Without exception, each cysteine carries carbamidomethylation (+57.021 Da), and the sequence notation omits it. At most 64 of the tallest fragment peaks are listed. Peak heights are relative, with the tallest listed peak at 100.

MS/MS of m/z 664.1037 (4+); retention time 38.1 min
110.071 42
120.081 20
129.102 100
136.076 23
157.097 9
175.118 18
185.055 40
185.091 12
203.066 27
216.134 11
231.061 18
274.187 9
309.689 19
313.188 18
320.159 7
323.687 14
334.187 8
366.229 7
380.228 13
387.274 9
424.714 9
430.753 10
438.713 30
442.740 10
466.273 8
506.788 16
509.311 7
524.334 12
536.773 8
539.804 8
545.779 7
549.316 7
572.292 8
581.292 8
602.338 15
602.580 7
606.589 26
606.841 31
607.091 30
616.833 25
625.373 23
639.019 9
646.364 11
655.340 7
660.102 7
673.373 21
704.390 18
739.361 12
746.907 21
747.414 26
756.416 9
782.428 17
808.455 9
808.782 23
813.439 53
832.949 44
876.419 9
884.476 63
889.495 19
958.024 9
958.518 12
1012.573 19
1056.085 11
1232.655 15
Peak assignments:
y1 175.118
y2 274.187
y3 387.274
y4 524.334
y5 625.373
y5++ 313.188
y6 756.416
y7 813.439
y8 884.476
y8++ 442.740
y9 1012.573
y9++ 506.788
y11 1232.655
y11++ 616.833
y12++ 673.373
y13++ 746.907
y14++ 782.428
y15++ 832.949
y16++ 889.495
y17++ 958.024
y17+++ 639.019
y19++ 1056.085
y19+++ 704.390
y22+++ 808.455
y22++++ 606.589
b2 231.061
b7 739.361
b8 876.419
b8++ 438.713
b10++ 545.779
b11++ 581.292
b10-H2O++ 536.773
b11-H2O++ 572.292
a2 203.066
PS-CO internal 157.097
PS internal 185.091
SK internal 216.134
TAF internal 320.159
PVH internal 334.187
PSKPV internal 509.311
PSKPVH internal 646.364
immonium H 110.071
immonium F 120.081
immonium Y 136.076
y22++++ M+1 606.841
y22++++ M+2 607.091
y13++ M+1 747.414
y17++ M+1 958.518
Candidate: DDPSKPVHLTAFLGYKAGMTHIVR (confident)
Mods: none; Calculated monoisotopic mass: 2652.3846 Da; Explained intensity: 75%; Bonds covered: 18 of 23; Order not shown by the fragments: P3-K5, P6-V7, G14-Y15

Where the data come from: The sample material stems from Homo sapiens. The sample: treatment: untreated. Enzymatic digestion was performed using trypsin. MS2 spectra: HCD, acquired on Orbitrap Exploris 240.